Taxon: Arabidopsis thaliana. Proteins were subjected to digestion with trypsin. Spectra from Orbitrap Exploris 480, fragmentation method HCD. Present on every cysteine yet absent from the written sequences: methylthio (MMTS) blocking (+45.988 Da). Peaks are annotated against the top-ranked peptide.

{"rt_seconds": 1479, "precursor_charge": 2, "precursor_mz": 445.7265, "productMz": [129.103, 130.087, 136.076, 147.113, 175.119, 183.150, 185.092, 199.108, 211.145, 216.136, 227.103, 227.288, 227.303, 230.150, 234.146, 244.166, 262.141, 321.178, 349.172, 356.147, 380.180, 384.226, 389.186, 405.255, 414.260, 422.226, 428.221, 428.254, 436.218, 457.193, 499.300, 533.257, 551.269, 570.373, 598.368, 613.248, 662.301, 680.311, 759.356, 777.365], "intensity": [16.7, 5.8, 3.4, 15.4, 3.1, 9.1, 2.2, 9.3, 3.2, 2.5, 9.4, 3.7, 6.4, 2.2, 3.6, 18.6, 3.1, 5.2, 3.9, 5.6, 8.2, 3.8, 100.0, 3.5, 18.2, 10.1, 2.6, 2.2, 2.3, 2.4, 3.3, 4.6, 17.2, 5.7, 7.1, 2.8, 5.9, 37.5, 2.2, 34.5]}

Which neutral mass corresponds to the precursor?
889.438 Da, found by subtracting 1.00728 from the m/z and multiplying the difference by 2.

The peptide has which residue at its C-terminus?
It is lysine (K).

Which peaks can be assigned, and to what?
mz,ion
147.113,y1
234.146,y2
321.178,y3
422.226,y4
551.269,y5
680.311,y6
777.365,y7
389.186,y7²⁺
211.145,b2
129.103,y1-H2O
130.087,y1-NH3
216.136,y2-H2O
533.257,y5-H2O
662.301,y6-H2O
759.356,y7-H2O
380.180,y7-H2O²⁺
183.150,a2
199.108,internal PE-CO
227.103,internal PE
356.147,internal PEE
457.193,internal PEET

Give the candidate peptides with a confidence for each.
LPEETSSK, 99%

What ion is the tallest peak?
The ion y7²⁺ accounts for m/z 389.186: the last 7 residues (PEETSSK), charge 2+.

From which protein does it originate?
Myosin-17 (XI-K, F4K5J1), residues 592 to 599 (other genes whose proteins hold it: 4).

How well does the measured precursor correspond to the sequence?
Computed m/z 445.7269, giving -0.9 ppm error.

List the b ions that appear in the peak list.
b2.